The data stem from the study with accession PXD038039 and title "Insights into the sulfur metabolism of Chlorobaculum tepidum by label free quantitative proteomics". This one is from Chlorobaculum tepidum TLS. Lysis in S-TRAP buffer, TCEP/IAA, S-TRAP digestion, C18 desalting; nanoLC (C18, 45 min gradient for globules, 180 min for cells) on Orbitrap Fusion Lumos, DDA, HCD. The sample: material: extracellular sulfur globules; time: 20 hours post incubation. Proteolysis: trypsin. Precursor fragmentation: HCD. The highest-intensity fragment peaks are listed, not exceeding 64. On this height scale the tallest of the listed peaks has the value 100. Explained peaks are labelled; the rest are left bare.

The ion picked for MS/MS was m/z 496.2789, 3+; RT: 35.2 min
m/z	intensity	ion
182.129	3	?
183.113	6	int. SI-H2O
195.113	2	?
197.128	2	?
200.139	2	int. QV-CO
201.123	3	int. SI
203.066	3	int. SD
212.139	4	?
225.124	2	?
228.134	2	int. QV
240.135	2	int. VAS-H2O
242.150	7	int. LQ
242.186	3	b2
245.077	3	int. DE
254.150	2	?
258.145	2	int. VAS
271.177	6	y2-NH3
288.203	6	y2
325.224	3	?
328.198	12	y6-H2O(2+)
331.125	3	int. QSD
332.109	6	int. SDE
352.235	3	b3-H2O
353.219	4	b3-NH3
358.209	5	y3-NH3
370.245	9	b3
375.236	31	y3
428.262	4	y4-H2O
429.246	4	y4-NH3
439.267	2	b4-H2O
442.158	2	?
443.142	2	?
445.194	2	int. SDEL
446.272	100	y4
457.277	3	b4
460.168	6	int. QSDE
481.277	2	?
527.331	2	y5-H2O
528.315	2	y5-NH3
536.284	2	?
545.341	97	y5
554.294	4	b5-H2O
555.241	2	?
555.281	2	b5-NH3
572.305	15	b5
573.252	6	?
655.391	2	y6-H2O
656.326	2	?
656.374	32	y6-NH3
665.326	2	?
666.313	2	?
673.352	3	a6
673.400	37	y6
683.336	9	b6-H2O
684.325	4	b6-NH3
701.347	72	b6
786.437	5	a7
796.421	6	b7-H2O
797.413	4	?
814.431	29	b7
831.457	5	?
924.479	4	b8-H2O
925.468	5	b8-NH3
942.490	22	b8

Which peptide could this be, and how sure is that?
KLQSDELQVASIR (confidence 99%)